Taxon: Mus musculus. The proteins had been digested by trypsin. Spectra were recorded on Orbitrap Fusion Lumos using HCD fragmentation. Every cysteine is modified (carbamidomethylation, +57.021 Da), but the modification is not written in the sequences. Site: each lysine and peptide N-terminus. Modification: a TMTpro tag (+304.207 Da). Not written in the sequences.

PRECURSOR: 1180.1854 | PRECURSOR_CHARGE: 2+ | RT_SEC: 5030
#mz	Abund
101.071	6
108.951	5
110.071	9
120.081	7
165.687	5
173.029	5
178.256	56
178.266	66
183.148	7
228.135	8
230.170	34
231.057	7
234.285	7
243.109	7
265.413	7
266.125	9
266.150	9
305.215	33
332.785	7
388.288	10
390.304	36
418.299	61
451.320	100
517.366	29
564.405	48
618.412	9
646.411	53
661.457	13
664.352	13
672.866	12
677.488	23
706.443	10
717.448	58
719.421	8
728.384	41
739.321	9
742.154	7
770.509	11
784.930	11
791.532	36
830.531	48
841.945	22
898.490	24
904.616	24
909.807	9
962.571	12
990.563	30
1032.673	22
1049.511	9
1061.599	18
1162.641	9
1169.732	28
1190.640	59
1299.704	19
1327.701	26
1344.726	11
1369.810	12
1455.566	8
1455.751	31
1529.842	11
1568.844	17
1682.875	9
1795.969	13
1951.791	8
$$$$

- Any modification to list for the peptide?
  Nope.

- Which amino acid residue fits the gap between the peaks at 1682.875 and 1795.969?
  Delta = 113.094; match: leucine or isoleucine (L/I) (residue mass 113.084).

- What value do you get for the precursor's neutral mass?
  The neutral mass is 2358.356 Da, from (m/z − 1.00728) × 2.

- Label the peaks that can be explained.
  101.071  Q immonium
110.071  H immonium
228.135  int(IN)
266.125  int(HQ)
305.215  intact tag
390.304  a1
418.299  b1
451.320  y1
517.366  b2
564.405  y2
618.412  a3
646.411  b3
664.352  b9++
677.488  y3
717.448  b4
728.384  b10++
784.930  b11++
791.532  y4
830.531  b5
841.945  b12++
898.490  b13++
904.616  y5
962.571  a6
990.563  b6
1032.673  y6
1061.599  b7
1162.641  a8
1169.732  y7
1190.640  b8
1299.704  a9
1327.701  b9
1369.810  y9
1455.751  b10
1529.842  y10
1568.844  b11
1682.875  b12
1795.969  b13

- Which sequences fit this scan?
    LVEALCAEHQINLIK (99%)

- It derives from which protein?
  Small ribosomal subunit protein eS12 (Rps12, P63323), residues 64 to 78.

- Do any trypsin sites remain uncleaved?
  None present.

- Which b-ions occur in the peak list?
  b1, b2, b3, b4, b5, b6, b7, b8, b9, b10, b11, b12 and b13.

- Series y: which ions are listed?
  y1, y2, y3, y4, y5, y6, y7, y9 and y10.